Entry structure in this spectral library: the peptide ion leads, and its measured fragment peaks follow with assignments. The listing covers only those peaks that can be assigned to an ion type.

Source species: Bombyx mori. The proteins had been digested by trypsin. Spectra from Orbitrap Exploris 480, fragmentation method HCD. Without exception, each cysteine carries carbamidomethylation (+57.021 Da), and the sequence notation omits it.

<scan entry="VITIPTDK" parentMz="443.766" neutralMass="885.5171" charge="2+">
<MZ>460.241 185.165 674.373 129.102 213.160 262.140 147.113 314.135 363.188 573.328 296.196 130.087 787.459 314.206 296.126</MZ>
<int>100 73 28 19 17 14 13 12 7 7 5 5 5 3 3</int>
<ion>"y4" "a2" "y6" "y1-H2O" "b2" "y2" "y1" "int(PTD)" "y3" "y5" "b3-H2O" "y1-NH3" "y7" "b3" "int(PTD-H2O)"</ion>
</scan>
Match probability: 99%

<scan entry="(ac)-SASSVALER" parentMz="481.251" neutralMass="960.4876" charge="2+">
<MZ>175.119 488.284 674.385 183.077 761.416 587.354 112.087 158.093 102.055 417.247 357.141 270.110 157.111</MZ>
<int>100 44 43 32 29 23 23 17 14 10 10 10 10</int>
<ion>"y1" "y4" "y6" "b2-H2O" "y7" "y5" "immonium R-NH3" "y1-NH3" "a1" "y3" "b4-H2O" "b3-H2O" "y1-H2O"</ion>
</scan>
Match probability: 99%

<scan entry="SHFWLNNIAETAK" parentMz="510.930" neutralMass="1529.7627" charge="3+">
<MZ>519.279 372.168 225.099 319.198 558.245 218.151 671.337 159.092 448.242 302.134 430.230 200.140 785.378 530.252 899.416 284.124 299.172 882.384 632.366 301.187 746.411</MZ>
<int>100 80 65 36 35 28 26 22 19 16 15 14 14 14 12 12 10 10 10 9 9</int>
<ion>"y5" "b3" "b2" "y3" "b4" "y2" "b5" "immonium W" "y4" "int(AET)" "y4-H2O" "y2-H2O" "b6" "a4" "b7" "int(AET-H2O)" "int(NIA)" "b7-NH3" "y6" "y3-H2O" "y7"</ion>
</scan>
Match probability: 99%

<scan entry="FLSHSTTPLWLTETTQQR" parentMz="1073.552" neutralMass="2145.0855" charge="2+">
<MZ>1372.725 1661.858 175.119 1574.819 1473.765 225.098 976.507 1162.586 756.369 863.423 774.381 572.284 211.144 413.259 457.257 485.252 655.321 1065.043 183.150 633.333 1064.555 197.104 899.961 467.241 673.329 303.178 762.379 943.479 312.130 1355.688</MZ>
<int>100 35 26 26 25 21 19 18 18 17 15 14 13 13 13 12 10 10 10 10 9 9 9 8 7 7 7 6 6 6</int>
<ion>"y11" "y14" "y1" "y13" "y12" "int(SH)" "y8" "y9" "b7-H2O" "y7" "b7" "b5" "int(PL)" "int(LWL)" "a4" "b4" "b6-H2O" "parent-NH3++" "int(PL-CO)" "y5" "parent-H2O++" "int(SH-CO)" "y15++" "b4-H2O" "b6" "y2" "y6" "y16++" "int(SHS)" "y11-NH3"</ion>
</scan>
Match probability: 99%

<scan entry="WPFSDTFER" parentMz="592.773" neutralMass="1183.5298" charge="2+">
<MZ>159.092 998.458 754.338 552.278 175.119 217.134 667.307 499.734 245.129 256.143 736.329 431.208 158.094</MZ>
<int>100 90 83 35 34 29 17 15 9 8 5 5 4</int>
<ion>"immonium W" "y8" "y6" "y4" "y1" "int(PF-CO)" "y5" "y8++" "int(PF)" "a2" "y6-H2O" "b3" "y1-NH3"</ion>
</scan>
Match probability: 99%

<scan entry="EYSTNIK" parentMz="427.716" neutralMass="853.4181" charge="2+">
<MZ>136.076 562.321 265.118 147.113 363.199 129.102 475.289 303.130 374.240 102.055 130.087 260.198 275.103 285.119 357.213 544.309 416.214 362.135</MZ>
<int>100 70 29 27 25 22 19 17 16 15 14 13 8 7 5 4 4 4</int>
<ion>"immonium Y" "y5" "a2" "y1" "y6++" "y1-H2O" "y4" "int(STN)" "y3" "a1" "y1-NH3" "y2" "b2-H2O" "int(STN-H2O)" "y3-NH3" "y5-H2O" "int(STNI)" "b3-H2O"</ion>
</scan>
Match probability: 99%